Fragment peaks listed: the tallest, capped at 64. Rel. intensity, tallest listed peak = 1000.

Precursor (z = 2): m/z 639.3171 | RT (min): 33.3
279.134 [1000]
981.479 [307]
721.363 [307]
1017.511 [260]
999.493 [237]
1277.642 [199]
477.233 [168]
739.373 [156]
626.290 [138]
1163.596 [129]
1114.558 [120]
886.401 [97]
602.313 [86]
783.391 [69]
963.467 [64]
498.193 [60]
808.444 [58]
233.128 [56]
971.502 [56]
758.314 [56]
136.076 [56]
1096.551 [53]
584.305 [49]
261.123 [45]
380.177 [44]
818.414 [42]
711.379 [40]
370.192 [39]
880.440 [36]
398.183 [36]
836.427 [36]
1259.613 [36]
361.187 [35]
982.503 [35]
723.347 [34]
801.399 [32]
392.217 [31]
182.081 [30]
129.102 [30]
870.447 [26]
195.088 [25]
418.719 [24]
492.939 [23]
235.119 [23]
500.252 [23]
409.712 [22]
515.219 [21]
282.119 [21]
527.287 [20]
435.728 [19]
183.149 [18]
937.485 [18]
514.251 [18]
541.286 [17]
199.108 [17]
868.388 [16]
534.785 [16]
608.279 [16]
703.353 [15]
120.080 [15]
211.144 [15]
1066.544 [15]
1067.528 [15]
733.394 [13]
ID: YPHGSTDKLPY
ID confidence: 0.99
Molecular formula: C59H84N14O18
Calculated monoisotopic mass: 1276.6088 Da
Precursor error: +8.5 ppm
Share of listed intensity explained: 56%
Bond coverage: 7 of 10
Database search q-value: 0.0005
Protein: Proteasome subunit beta type-7 (PSMB7, Q99436)
Protein positions: 157-167
Fragment ions:
- 279.134: y2
- 981.479: b9-H2O
- 1017.511: y9
- 999.493: b9
- 1114.558: y10
- 886.401: b8
- 233.128: a2
- 971.502: a9
- 758.314: b7
- 136.076: imm Y
- 1096.551: b10
- 261.123: b2
- 380.177: b3-H2O
- 370.192: a3
- 880.440: y8
- 398.183: b3
- 392.217: y3
- 182.081: y1
- 195.088: int HG
- 235.119: int PH
- 500.252: b9++
- 282.119: int HGS
- 183.149: int LP-CO
- 868.388: b8-H2O
- 211.144: int LP

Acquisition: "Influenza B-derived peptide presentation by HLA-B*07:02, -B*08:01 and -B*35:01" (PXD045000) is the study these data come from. The sample was sourced from Homo sapiens. The sample: strain: C1R.B*35:01; material: B-lymphoblastoid cells; genotype: transfected with HLA-B*35:01; treatment: uninfected; extract: HLA class I peptides immunopurified with W6/32 antibody; fraction: pool 4. Was there a digestion step? No, the peptides were measured without protease treatment. Data were collected on Q Exactive.